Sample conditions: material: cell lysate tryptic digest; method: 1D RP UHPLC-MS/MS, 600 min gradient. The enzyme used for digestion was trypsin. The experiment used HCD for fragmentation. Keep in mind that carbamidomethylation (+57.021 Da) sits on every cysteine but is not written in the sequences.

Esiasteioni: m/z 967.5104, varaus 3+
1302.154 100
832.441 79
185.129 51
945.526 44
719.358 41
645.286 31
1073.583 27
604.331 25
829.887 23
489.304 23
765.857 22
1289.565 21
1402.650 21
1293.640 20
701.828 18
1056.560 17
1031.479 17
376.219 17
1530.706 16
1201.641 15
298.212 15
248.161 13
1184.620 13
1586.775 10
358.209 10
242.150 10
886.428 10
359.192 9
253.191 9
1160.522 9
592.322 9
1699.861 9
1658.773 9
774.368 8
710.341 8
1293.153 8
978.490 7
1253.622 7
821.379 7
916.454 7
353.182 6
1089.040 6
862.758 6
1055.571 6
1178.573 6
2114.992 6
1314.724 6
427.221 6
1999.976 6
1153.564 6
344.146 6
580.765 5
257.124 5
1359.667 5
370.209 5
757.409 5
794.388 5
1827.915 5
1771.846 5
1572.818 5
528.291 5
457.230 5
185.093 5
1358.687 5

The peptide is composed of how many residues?
A total of 25 residues.

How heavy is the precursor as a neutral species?
Neutral mass: 2899.509 Da; formula: (m/z − 1.00728) × 3.

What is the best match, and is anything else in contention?
ALIPSLEGRFEDEELQQILDDIQTK
Posterior probability: 99%

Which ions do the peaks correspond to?
185.09 is int. PS, 185.13 is b2+, 242.15 is int. LQ, 248.16 is y2+, 257.12 is int. QQ, 298.21 is b3+, 344.15 is int. LDD, 358.21 is y3-H2O+, 359.19 is y3-NH3+, 370.21 is int. LQQ, 376.22 is y3+, 427.22 is int. PSLE, 457.23 is int. ILDD, 489.30 is y4+, 528.29 is y9-H2O++, 592.32 is y10-H2O++, 604.33 is y5+, 719.36 is y6+, 832.44 is y7+, 945.53 is y8+, 978.49 is b17++, 1055.57 is y9-H2O+, 1056.56 is y9-NH3+, 1073.58 is y9+, 1089.04 is y18++, 1153.56 is y19++, 1184.62 is y10-NH3+, 1201.64 is y10+, 1253.62 is y21++, 1293.64 is y22-NH3++, 1302.15 is y22++, 1314.72 is y11+, 1358.69 is y23++, 1572.82 is y13+, 1586.78 is b14+, 1699.86 is b15+, 1827.92 is b16+

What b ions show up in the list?
b2, b3, b14, b15, b16 and b17.

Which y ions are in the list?
y2, y3, y4, y5, y6, y7, y8, y9, y10, y11, y13, y18, y19, y21, y22 and y23.

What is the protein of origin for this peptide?
DNA-directed RNA polymerase II subunit RPB4 (POLR2D, O15514), residues 113 to 137.

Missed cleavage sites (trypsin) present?
No cut occurred after R9, so the count is 1.